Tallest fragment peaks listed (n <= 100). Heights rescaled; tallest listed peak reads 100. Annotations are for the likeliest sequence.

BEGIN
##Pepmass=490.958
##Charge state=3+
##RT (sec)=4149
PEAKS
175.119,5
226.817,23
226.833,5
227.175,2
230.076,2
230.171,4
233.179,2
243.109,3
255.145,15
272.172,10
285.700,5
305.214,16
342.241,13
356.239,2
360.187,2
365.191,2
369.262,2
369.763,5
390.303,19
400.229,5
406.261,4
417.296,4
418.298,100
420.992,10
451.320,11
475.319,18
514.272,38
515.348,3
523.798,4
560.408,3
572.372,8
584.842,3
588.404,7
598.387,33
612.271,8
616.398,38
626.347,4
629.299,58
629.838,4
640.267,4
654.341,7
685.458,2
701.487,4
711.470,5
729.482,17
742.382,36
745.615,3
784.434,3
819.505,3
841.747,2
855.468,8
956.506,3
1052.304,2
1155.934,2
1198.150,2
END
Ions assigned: y1 at 175.119; internal LI at 227.175; internal DN at 230.076; internal NQ at 243.109; y2-NH3 at 255.145; y2 at 272.172; intact tag at 305.214; a1 at 390.303; y3 at 400.229; b1 at 418.298; y4 at 514.272; b2 at 515.348; a3 at 588.404; b3-H2O at 598.387; y5-NH3 at 612.271; b3 at 616.398; y5 at 629.299; internal PTLIDN at 654.341; a4 at 701.487; b4-H2O at 711.470; b4 at 729.482; y6 at 742.382; y7 at 855.468; y8 at 956.506
Candidate: (+304.21)-LPTLIDNQPR
Match confidence: 99%
Mods: a TMTpro tag on the N-terminus; Molecular formula: C59[13C]7H112N16[15N]2O19; Calculated mass: 1469.8527 Da; Explained intensity: 73%; Observed mass: 1469.852 Da

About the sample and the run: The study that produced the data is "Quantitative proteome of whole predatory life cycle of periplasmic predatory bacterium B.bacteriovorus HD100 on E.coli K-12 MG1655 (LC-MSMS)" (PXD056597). The biological source of the sample is Bdellovibrio bacteriovorus HD100. The protein sample was treated with trypsin for digestion. MS used: Orbitrap Fusion Lumos.